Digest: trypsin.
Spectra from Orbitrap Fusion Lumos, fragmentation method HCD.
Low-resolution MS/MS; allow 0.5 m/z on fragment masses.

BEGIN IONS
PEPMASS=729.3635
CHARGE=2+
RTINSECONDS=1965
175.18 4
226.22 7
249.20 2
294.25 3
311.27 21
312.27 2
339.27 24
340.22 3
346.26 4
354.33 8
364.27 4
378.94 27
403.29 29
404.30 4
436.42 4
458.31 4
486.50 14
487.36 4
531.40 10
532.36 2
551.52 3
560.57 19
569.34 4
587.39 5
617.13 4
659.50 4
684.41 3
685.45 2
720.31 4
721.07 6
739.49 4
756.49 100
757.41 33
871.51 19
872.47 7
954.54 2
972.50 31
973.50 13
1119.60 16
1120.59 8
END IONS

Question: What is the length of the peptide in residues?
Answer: 12 amino acid residues.

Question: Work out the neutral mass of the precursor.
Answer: (m/z − 1.00728) × 2 = 1456.712 Da.

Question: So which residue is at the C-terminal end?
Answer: R, that is, arginine.

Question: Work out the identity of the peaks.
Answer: 175.18 -> y1, 226.22 -> b2, 311.27 -> a3, 339.27 -> b3, 378.94 -> y6 2+, 403.29 -> y3, 404.30 -> y3 M+1, 436.42 -> y7 2+, 458.31 -> a4, 486.50 -> b4, 487.36 -> b4 M+1, 531.40 -> y4, 532.36 -> y4 M+1, 560.57 -> y9 2+, 569.34 -> b5-H2O, 587.39 -> b5, 617.13 -> y10 2+, 659.50 -> y5, 684.41 -> b6-H2O, 739.49 -> y6-NH3, 756.49 -> y6, 757.41 -> y6 M+1, 871.51 -> y7, 872.47 -> y7 M+1, 954.54 -> y8-H2O, 972.50 -> y8, 973.50 -> y8 M+1, 1119.60 -> y9, 1120.59 -> y9 M+1

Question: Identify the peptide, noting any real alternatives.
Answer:
  [-17.0265]-QNIFTDPQKPMR - almost certain

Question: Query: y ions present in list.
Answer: y1, y3, y4, y5, y6, y7, y8, y9 and y10.

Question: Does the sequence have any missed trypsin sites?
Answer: The peptide contains none.

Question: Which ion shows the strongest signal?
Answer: m/z 756.49, ion y6, the last 6 residues (PQKPMR), charge 1+.

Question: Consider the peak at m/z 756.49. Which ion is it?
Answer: The annotation at m/z 756.49 is y6, which stands for the last 6 residues (PQKPMR), charge 1+.